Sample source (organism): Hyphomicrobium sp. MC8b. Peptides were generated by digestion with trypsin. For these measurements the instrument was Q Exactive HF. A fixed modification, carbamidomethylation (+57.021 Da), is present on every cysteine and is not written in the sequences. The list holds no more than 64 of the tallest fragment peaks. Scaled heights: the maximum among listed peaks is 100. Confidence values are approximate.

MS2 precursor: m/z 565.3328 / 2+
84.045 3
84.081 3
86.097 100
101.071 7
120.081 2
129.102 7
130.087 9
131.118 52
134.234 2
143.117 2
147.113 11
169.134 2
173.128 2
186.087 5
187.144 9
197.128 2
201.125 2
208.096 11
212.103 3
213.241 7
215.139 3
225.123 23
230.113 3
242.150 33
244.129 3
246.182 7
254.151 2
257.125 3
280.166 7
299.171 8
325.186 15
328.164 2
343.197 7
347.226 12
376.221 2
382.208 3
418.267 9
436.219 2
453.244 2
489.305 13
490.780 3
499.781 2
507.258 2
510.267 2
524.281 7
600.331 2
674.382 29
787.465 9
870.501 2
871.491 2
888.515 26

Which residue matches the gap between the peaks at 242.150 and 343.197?
For a gap of 101.047, the match is threonine (T), with residue mass 101.048.

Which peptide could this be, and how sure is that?
LQTLGQAATVK
Conf.: near certain
Runners-up: nothing close

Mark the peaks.
84.045 [imm Q-NH3], 84.081 [imm K-NH3], 86.097 [imm L/I], 101.071 [imm Q], 129.102 [y1-H2O], 130.087 [y1-NH3], 147.113 [y1], 173.128 [internal-TV-CO], 186.087 [internal-GQ], 187.144 [internal-TL-CO], 197.128 [internal-TL-H2O], 201.125 [internal-TV], 212.103 [internal-QT-H2O], 215.139 [internal-TL], 225.123 [b2-NH3], 230.113 [internal-QT], 242.150 [b2], 244.129 [internal-AAT], 246.182 [y2], 257.125 [internal-GQA], 299.171 [internal-LGQ], 325.186 [b3-H2O], 328.164 [internal-GQAA], 343.197 [b3], 347.226 [y3], 418.267 [y4], 489.305 [y5], 499.781 [y10-H2O²⁺], 600.331 [y6-NH3], 674.382 [y7], 787.465 [y8], 870.501 [y9-H2O], 871.491 [y9-NH3], 888.515 [y9]